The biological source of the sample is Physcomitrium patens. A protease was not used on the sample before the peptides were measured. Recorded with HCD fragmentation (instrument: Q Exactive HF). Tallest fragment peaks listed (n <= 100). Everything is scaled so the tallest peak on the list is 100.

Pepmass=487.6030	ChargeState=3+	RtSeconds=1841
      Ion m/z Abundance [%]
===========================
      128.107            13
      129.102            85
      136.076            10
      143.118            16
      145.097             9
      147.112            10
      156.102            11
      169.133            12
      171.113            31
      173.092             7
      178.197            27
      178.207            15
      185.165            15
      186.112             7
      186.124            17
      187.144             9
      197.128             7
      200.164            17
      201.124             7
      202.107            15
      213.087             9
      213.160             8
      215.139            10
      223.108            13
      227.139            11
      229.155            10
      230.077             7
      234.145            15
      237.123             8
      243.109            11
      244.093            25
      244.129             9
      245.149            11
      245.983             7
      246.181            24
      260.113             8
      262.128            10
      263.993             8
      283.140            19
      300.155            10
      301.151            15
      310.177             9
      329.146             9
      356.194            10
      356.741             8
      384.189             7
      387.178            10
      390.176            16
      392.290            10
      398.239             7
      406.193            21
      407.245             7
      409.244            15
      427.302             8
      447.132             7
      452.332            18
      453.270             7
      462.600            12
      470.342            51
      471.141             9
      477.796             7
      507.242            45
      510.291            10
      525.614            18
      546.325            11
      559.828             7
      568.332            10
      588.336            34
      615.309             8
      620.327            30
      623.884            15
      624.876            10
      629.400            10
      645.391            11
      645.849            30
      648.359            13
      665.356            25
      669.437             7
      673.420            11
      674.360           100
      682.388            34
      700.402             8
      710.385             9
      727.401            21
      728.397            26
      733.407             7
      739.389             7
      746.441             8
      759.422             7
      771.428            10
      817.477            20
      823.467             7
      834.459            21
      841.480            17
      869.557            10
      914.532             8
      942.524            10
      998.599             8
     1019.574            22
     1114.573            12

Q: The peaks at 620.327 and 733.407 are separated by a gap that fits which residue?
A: The separation is 113.080, consistent with leucine or isoleucine (L/I) at residue mass 113.084.

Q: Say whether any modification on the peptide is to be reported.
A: No, nothing to report.

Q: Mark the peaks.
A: 234.145 y(2) +KS, 406.193 y(4) +GD, 507.242 y(5) +T, 620.327 y(6) +L, 733.407 y(7) +I, 834.459 y(8) +T, 1019.574 y(10) +GK, 510.291 y(10)^2+, 559.828 y(11)^2+ +V, 588.336 y(12)^2+ +G, 645.849 y(13)^2+ +D, 674.360 y(14)^2+ +G, 171.113 b(2) +IG, 728.397 b(8), 841.480 b(9) +I, 665.356 y(14)-H2O^2+, 710.385 b(8)-H2O, 823.467 b(9)-H2O, 143.118 a(2), 700.402 a(8), 230.077 internal GDG, 301.151 internal GDK, 329.146 internal GDGV

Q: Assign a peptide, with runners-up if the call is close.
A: IGDGVGKTILTGDKS
Posterior probability: 99%